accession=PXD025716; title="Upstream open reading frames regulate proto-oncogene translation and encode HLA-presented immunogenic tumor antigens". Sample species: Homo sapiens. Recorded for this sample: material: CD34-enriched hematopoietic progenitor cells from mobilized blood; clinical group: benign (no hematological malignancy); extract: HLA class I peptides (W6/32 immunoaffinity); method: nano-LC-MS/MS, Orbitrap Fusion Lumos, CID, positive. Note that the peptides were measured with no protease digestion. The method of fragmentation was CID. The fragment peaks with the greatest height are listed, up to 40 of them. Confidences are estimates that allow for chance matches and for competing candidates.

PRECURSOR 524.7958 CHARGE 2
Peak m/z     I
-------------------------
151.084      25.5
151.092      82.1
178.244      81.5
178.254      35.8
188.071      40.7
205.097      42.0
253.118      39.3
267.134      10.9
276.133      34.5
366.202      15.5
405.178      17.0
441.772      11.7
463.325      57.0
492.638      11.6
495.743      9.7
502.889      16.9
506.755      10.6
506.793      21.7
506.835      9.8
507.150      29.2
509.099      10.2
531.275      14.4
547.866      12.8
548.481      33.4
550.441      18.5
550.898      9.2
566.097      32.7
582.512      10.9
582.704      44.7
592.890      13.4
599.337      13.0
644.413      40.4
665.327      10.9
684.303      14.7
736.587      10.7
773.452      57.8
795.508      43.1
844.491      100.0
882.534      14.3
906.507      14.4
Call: AALKFLEAW
Reliability: confident, 99%
Modifications: none; Intensity explained: 28%; Cleavages seen: 5 of 8; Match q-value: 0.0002; Protein's organism: Homo sapiens; Neutral mass: 1047.577 Da; Order taken from the database: L3-K4, F5-L6
Ions assigned: [(205.10, "y1"), (276.13, "y2"), (405.18, "y3"), (644.41, "b6"), (665.33, "y5"), (773.45, "b7"), (844.49, "b8"), (906.51, "y7")]